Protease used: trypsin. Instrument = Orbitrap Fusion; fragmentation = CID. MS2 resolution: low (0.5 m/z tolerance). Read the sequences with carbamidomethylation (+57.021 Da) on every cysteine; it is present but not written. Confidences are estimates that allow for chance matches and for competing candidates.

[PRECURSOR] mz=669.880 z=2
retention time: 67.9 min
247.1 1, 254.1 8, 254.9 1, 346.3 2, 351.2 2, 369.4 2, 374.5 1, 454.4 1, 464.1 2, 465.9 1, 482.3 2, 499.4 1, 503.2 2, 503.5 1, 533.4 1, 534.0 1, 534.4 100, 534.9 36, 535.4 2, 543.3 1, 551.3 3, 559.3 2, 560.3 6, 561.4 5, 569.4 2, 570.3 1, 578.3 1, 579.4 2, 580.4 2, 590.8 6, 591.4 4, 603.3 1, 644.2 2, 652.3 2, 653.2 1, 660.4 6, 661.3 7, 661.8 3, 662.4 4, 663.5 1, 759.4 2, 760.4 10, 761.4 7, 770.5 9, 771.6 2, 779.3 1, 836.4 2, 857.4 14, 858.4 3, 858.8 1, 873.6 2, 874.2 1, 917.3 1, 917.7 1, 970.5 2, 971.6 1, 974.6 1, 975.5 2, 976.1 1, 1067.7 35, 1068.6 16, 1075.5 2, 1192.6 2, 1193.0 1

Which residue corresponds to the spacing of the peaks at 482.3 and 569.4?
The interval measures 87.1 and matches serine (S), residue mass 87.0.

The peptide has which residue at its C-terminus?
Lysine, symbol K.

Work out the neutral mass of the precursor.
M = (m/z − 1.00728) × 2 = 1337.745 Da.

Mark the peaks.
  254.1 b3-H2O
  369.4 b4
  482.3 b5
  534.4 y10++
  551.3 b6-H2O
  569.4 b6
  590.8 y11++
  770.5 y7
  771.6 y7 iso1
  836.4 b9
  857.4 y8
  858.4 y8 iso1
  970.5 y9
  971.6 y9 iso1
  1067.7 y10
  1068.6 y10 iso1
  1192.6 b12

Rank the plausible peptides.
ASIPISPVAEQVK
Assignment confidence: 99%

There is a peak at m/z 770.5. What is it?
m/z 770.5 is identified as y7, representing the last 7 residues (PVAEQVK), charge 1+.

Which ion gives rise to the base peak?
What appears at m/z 534.4 is y10++, namely the last 10 residues (PISPVAEQVK), charge 2+.